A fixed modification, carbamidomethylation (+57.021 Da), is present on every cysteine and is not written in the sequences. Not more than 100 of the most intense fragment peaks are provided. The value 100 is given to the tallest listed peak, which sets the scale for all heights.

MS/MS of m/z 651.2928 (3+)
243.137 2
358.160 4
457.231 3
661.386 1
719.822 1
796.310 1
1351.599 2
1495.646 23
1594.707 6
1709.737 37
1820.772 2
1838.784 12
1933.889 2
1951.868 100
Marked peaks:
661.386 y5
1351.599 y11
719.822 y12^2+
1495.646 y13
1594.707 y14
1709.737 y15
1838.784 y16
243.137 b2
358.160 b3
457.231 b4
796.310 b15^2+
1820.772 y16-18
1951.868 precursor
Call: IEDVGSDEEDDSGKDK[hydroxyisobutyryl]K, 50%; alternatively IEDVGSDEEDDSGK[hydroxyisobutyryl]DKK, 40%
Same sequence; the site is what is uncertain.
Protein match: Heat shock protein HSP 90-beta (Hsp90ab1, P11499) | Position in protein: 250-266 | Neutral mass: 1950.857 Da

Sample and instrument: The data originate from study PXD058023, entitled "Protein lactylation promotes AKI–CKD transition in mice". Sample species: Mus musculus. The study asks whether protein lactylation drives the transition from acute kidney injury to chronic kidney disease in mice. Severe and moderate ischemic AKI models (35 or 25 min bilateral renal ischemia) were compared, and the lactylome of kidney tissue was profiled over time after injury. Cleavage enzyme: trypsin. Run on timsTOF Pro. Fragment peaks have been charge-reduced to 1+ wherever their charge could be determined.